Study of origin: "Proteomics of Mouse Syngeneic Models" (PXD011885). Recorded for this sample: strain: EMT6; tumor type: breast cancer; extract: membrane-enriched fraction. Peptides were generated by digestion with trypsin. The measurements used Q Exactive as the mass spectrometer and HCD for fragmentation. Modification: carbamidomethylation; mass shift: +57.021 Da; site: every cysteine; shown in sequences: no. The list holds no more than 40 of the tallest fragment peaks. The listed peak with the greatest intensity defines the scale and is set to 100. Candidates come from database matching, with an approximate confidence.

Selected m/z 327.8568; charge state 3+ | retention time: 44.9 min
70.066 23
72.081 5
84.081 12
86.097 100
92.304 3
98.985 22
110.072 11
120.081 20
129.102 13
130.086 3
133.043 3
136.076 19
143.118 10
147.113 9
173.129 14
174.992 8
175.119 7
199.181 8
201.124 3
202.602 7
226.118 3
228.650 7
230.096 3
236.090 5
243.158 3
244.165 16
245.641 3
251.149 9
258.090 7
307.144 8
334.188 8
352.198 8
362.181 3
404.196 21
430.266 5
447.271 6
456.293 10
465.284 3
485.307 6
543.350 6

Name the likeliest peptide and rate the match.
LHTLIPCK (0.99)

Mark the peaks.
147.113 y1
307.144 y2
404.196 y3
202.602 y3++
251.149 b2
352.198 b3
465.284 b4
129.102 y1-H2O
130.086 y1-NH3
334.188 b3-H2O
447.271 b4-H2O
230.096 int PC-CO
258.090 int PC
70.066 imm(P)
84.081 imm(K-NH3)
86.097 imm(L/I)
110.072 imm(H)
133.043 imm(C(cam))

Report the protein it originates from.
Mitofusin-1 (Mfn1, Q811U4), residues 492 to 499.

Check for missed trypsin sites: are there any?
No missed cleavages.